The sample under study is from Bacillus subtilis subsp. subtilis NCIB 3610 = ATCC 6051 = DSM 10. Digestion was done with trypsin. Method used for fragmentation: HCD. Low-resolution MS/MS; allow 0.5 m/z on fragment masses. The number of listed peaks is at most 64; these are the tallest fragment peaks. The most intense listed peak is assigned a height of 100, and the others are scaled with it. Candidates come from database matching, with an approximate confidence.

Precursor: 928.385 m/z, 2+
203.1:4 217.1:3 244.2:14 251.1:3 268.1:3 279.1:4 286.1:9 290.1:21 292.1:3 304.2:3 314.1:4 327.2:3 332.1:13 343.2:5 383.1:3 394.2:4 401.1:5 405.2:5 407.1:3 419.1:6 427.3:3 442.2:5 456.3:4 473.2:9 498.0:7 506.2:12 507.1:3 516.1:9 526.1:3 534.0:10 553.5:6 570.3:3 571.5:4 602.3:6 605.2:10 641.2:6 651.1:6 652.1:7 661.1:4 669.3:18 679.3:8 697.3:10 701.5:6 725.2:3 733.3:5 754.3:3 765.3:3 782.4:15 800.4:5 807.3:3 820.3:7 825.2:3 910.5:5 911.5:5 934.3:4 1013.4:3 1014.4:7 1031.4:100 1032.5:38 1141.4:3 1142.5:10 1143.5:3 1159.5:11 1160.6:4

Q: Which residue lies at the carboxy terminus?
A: Arginine, written R.

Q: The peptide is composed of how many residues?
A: Length: 16 residues.

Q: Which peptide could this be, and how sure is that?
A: DSTDDYQPNSQVTDDR (confidence 99%)

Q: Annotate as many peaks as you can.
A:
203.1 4 b2
217.1 3 n/a
244.2 14 n/a
251.1 3 n/a
268.1 3 n/a
279.1 4 n/a
286.1 9 b3-H2O
290.1 21 y2
292.1 3 n/a
304.2 3 b3
314.1 4 n/a
327.2 3 n/a
332.1 13 n/a
343.2 5 n/a
383.1 3 n/a
394.2 4 n/a
401.1 5 b4-H2O
405.2 5 y3
407.1 3 n/a
419.1 6 b4
427.3 3 n/a
442.2 5 n/a
456.3 4 n/a
473.2 9 n/a
498.0 7 n/a
506.2 12 y4
507.1 3 y4 13C
516.1 9 b5-H2O
526.1 3 n/a
534.0 10 b5
553.5 6 n/a
570.3 3 n/a
571.5 4 n/a
602.3 6 n/a
605.2 10 y5
641.2 6 n/a
651.1 6 n/a
652.1 7 n/a
661.1 4 n/a
669.3 18 a6
679.3 8 b6-H2O
697.3 10 b6
701.5 6 n/a
725.2 3 n/a
733.3 5 y6
754.3 3 n/a
765.3 3 n/a
782.4 15 n/a
800.4 5 n/a
807.3 3 b7-H2O
820.3 7 y7
825.2 3 b7
910.5 5 n/a
911.5 5 n/a
934.3 4 n/a
1013.4 3 y9-H2O
1014.4 7 y9-NH3
1031.4 100 y9
1032.5 38 y9 13C
1141.4 3 y10-H2O
1142.5 10 y10-NH3
1143.5 3 y10-NH3 13C
1159.5 11 y10
1160.6 4 y10 13C

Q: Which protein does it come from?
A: Uncharacterized protein YdhF (ydhF, O05497), residues 46 to 61.

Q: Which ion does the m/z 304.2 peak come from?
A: m/z 304.2, ion b3, the first 3 residues (DST), charge 1+.

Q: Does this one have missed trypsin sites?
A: There are none.